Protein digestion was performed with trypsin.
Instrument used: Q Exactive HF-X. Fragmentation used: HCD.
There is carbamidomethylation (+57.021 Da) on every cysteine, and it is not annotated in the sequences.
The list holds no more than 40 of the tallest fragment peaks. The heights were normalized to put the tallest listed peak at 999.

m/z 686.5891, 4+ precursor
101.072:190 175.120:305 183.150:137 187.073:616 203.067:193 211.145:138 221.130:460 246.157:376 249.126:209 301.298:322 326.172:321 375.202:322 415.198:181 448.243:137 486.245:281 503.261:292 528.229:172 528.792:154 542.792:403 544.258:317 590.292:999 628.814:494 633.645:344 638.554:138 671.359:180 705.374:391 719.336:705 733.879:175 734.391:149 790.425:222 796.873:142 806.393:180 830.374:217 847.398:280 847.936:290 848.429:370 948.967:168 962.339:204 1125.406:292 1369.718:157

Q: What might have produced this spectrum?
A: {"GEVPGPRPHSQNLPLDSDQESQEAR": "90%"}

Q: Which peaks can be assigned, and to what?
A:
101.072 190 imm(Q)
175.120 305 y1
183.150 137 int(LP-CO)
187.073 616 b2
203.067 193 int(DS)
211.145 138 int(LP)
221.130 460 ?
246.157 376 y2
249.126 209 ?
301.298 322 ?
326.172 321 int(EVP)
375.202 322 y3
415.198 181 y7-H2O 2+
448.243 137 ?
486.245 281 ?
503.261 292 y4
528.229 172 int(PLDSD)
528.792 154 ?
542.792 403 ?
544.258 317 ?
590.292 999 y5
628.814 494 b12 2+
633.645 344 ?
638.554 138 ?
671.359 180 ?
705.374 391 ?
719.336 705 y6
733.879 175 b14 2+
734.391 149 ?
790.425 222 b8
796.873 142 ?
806.393 180 ?
830.374 217 y7-NH3
847.398 280 y7
847.936 290 b16 2+
848.429 370 ?
948.967 168 b18 2+
962.339 204 ?
1125.406 292 ?
1369.718 157 b13

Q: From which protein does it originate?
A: Isoform 2 of Chordin-like protein 2 (CHRDL2, Q6WN34-2), residues 382 to 406.

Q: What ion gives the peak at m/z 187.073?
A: m/z 187.073 corresponds to b2, i.e. the first 2 residues (GE), charge 1+.

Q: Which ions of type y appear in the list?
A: y1, y2, y3, y4, y5, y6 and y7.